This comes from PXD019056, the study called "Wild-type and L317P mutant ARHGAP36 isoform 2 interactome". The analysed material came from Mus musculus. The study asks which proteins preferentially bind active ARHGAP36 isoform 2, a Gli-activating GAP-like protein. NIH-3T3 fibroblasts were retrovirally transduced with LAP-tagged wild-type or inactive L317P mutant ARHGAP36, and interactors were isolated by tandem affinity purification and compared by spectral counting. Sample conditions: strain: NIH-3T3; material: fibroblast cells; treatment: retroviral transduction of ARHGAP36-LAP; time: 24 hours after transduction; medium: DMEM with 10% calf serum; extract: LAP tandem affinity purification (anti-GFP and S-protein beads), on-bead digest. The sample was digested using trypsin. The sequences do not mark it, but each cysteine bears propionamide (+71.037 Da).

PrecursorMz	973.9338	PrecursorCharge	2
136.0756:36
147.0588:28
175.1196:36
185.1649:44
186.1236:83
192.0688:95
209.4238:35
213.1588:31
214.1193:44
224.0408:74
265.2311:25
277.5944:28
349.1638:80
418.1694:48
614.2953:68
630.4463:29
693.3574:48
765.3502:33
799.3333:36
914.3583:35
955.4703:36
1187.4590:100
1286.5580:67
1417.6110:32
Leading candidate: VLESTMVCVDNSEYMR - 90%
Modifications: only the fixed ones
Theoretical neutral mass: 1945.8584 Da
Precursor error: -2.7 ppm
Explained intensity: 36%
From protein: 26S proteasome non-ATPase regulatory subunit 4 (Psmd4, O35226)
Location: 2-17
Observed mass: 1945.853 Da
Order not fixed by the main ion series: V1-L2, E3-T5, C8-V9, N11-M15
Ions assigned:
136.0756,imm. Y
175.1196,y1
185.1649,a2
213.1588,b2
799.3333,y6
914.3583,y7
1187.4590,y9
1286.5580,y10
1417.6110,y11